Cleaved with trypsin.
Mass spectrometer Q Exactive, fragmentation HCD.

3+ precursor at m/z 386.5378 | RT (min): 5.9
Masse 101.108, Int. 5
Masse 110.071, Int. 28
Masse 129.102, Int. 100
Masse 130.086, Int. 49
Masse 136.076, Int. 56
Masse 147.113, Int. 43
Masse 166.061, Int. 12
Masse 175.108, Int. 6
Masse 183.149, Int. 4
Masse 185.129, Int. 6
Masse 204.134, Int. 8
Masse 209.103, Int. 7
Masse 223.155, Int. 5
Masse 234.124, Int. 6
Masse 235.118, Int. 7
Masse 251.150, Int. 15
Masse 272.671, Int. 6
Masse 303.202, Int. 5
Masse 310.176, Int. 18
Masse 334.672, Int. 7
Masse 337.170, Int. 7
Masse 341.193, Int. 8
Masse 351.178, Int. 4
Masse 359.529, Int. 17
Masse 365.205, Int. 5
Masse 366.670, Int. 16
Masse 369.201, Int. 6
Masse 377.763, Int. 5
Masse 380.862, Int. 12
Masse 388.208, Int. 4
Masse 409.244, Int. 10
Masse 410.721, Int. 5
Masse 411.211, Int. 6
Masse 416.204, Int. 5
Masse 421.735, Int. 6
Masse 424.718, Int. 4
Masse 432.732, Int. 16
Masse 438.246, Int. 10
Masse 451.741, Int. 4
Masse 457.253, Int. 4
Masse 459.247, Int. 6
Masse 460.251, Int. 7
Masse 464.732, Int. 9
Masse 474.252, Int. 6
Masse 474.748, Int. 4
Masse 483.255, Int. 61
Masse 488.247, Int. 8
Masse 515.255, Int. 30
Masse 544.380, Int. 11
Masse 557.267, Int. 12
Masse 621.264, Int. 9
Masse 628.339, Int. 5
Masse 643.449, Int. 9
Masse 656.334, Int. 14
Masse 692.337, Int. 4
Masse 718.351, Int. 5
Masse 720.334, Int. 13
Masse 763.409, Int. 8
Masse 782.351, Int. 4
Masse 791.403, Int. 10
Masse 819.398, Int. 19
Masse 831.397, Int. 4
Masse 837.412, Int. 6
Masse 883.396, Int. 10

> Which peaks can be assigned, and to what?
147.113 y1 +K | 310.176 y2 +Y | 409.244 y3 +V | 464.732 y7^2+ | 515.255 y8^2+ +T | 424.718 b7^2+ | 129.102 y1-18 | 130.086 y1-17 | 763.409 y6-64 | 432.732 y7-64^2+ | 483.255 y8-64^2+ | 366.670 b6-17^2+ | 831.397 b7-17 | 416.204 b7-17^2+ | 101.108 a1 | 303.202 a3 | 365.205 precursor-64^3+ | 380.862 precursor-17^3+ | 136.076 Imm-Y

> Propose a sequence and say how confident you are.
1. KTTM[Oxidation]RDVYK - 99%

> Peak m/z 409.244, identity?
m/z 409.244, ion y3, the last 3 residues (VYK), charge 1+.

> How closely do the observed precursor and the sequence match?
The error is +0.5 ppm, given a calculated m/z of 386.5376.